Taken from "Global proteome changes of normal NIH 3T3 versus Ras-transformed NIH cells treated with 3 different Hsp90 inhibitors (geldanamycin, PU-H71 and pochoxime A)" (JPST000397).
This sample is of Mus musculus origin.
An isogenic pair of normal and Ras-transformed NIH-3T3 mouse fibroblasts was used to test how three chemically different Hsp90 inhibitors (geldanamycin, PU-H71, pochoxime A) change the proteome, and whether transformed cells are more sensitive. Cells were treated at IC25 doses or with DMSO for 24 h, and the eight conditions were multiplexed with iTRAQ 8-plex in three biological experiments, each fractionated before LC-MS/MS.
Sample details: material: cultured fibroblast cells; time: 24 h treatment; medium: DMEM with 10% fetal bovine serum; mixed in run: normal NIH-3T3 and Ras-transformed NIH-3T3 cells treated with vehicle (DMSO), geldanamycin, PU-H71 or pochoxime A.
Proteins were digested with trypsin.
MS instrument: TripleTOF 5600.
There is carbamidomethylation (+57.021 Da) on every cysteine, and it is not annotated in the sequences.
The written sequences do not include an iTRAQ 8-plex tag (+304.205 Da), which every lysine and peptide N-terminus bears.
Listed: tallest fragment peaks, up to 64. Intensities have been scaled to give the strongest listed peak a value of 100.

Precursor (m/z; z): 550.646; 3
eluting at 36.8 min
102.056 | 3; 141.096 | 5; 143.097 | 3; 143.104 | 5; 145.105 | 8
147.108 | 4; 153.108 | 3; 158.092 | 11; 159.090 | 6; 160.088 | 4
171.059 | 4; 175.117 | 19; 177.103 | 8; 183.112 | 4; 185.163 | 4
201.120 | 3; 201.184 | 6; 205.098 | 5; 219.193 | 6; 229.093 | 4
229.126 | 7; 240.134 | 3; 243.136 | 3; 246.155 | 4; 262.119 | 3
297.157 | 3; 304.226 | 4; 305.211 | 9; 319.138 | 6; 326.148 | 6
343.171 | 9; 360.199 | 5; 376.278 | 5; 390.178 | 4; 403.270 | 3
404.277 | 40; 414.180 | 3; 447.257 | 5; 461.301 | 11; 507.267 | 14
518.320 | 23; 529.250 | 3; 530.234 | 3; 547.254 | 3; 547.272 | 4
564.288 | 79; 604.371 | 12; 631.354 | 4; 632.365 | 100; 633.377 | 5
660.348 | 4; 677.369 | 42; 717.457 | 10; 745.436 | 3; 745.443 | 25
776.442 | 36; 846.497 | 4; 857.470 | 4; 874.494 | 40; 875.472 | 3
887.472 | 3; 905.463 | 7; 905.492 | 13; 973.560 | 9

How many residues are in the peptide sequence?
Residue count: 13.

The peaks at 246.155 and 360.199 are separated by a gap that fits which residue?
The separation is 114.044, consistent with asparagine (N) at residue mass 114.043.

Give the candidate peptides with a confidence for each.
1) VGGNIEVLGFNAR, probability 0.99

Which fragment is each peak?
- imm(E), 102.056
- y1-NH3, 158.092
- y1, 175.117
- int GF-CO, 177.103
- int GF, 205.098
- int GGN, 229.093
- y2-NH3, 229.126
- y2, 246.155
- int FN, 262.119
- whole tag, 305.211
- int GFN, 319.138
- y3-NH3, 343.171
- y3, 360.199
- int GFNA, 390.178
- b1, 404.277
- b2, 461.301
- y4, 507.267
- b3, 518.320
- y5-NH3, 547.254
- y5, 564.288
- a4, 604.371
- b4, 632.365
- y6-NH3, 660.348
- y6, 677.369
- a5, 717.457
- b5, 745.443
- y7, 776.442
- a6, 846.497
- b6-NH3, 857.470
- b6, 874.494
- y8-H2O, 887.472
- y8, 905.492
- b7, 973.560